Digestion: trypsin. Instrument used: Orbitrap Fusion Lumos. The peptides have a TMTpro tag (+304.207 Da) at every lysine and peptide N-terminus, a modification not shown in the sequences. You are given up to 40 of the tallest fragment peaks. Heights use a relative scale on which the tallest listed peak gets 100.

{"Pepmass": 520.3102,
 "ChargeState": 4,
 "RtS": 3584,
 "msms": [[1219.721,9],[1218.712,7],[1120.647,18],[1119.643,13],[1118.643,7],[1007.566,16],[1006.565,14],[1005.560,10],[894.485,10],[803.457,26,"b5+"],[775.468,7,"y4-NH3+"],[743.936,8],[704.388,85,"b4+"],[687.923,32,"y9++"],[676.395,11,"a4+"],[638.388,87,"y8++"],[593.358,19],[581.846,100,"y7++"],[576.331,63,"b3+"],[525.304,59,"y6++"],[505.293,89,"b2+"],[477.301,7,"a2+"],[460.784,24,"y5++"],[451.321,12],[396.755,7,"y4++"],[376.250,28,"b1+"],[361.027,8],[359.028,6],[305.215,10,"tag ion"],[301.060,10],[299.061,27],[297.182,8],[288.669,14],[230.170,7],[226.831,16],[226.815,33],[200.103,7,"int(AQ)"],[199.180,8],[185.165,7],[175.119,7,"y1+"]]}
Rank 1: AEAQVIIEQANKR (near certain, 99%)
Elemental formula: C78[13C]14H158N22[15N]4O27 | Matched intensity: 69% | Precursor neutral mass: 2077.212 Da | Residues the ladder does not order: A10-K12